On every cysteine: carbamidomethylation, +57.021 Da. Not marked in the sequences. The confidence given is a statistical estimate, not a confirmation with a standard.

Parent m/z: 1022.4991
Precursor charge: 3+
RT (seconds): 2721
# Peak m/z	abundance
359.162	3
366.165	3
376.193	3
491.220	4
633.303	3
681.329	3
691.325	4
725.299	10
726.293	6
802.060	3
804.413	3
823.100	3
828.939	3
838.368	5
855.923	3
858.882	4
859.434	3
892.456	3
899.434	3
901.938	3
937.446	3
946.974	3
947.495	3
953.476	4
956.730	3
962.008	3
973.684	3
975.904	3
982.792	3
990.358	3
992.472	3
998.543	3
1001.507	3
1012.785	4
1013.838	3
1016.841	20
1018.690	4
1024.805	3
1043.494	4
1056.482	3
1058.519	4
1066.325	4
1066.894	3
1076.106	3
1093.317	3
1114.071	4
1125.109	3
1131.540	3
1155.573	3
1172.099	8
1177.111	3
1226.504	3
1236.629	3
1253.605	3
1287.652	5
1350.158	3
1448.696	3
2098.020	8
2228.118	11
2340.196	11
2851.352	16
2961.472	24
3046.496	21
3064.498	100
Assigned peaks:
  376.193 y3 +NSR
  491.220 y4 +D
  725.299 y6 +SM[Oxidation]
  838.368 y7 +L
  633.303 y11++
  1131.540 y20++
  691.325 b6
  804.413 b7 +I
  2228.118 b20
  359.162 y3-NH3
  1253.605 b11-NH3
  2098.020 b19-NH3
Match: VLYDAEISQ[Deamidated]IHQSVTDTNVILSM[Oxidation]DNSR, 25%; alternatively VLYDAEISQIHQ[Deamidated]SVTDTNVILSM[Oxidation]DNSR, 25%; alternatively VLYDAEISQIHQSVTDTN[Deamidated]VILSM[Oxidation]DNSR, 15%; alternatively VLYDAEISQIHQSVTDTNVILSM[Oxidation]DNSR selected as M+1, 15%
Neutral mass: 3064.475 Da

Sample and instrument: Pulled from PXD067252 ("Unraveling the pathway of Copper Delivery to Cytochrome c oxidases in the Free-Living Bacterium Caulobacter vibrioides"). Taxon: Caulobacter vibrioides NA1000. Sample details: strain: NA1000; material: whole cells. Digestion protease: trypsin. The data come from timsTOF Pro.